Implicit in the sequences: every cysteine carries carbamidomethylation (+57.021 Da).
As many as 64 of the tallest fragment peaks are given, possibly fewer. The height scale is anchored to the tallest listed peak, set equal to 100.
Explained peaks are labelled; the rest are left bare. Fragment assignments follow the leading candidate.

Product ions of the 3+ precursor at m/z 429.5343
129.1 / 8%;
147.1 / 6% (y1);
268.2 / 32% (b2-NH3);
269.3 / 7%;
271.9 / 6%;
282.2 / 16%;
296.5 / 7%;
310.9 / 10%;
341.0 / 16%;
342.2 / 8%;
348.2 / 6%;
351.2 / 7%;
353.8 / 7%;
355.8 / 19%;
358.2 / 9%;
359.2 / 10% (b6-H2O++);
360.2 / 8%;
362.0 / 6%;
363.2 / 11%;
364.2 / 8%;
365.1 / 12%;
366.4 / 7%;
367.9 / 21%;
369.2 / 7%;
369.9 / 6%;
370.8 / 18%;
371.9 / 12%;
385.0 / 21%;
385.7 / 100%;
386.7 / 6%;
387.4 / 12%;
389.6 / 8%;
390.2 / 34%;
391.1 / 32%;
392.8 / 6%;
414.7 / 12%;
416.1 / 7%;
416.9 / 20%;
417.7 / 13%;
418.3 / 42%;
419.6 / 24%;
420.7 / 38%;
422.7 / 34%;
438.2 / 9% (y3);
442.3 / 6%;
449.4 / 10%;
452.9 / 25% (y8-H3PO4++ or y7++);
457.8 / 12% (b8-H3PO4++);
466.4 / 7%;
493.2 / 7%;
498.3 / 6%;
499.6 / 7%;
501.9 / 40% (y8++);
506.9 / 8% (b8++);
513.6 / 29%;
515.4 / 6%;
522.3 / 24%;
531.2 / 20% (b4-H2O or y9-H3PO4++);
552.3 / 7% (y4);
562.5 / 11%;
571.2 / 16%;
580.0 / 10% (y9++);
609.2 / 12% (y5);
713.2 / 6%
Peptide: KRPS(ph)EGNYQK (probable)
Elemental formula: C51H84N17O20P; Precursor error: -0.4 ppm; Share of listed intensity explained: 20%; Source protein: F-box/WD repeat-containing protein 11 (Fbxw11, Q5SRY7); Species: Mus musculus; Observed mass: 1285.581 Da; Residues whose order the peaks leave open: P3-E5

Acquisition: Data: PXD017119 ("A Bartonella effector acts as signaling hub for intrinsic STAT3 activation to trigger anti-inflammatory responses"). Sample species: Mus musculus. Sample conditions: strain: JAWS II; extract: TiO2 phosphopeptide enrichment. The mass spectrometer was LTQ Orbitrap Elite. Expect fragment mass errors of up to 0.5 m/z.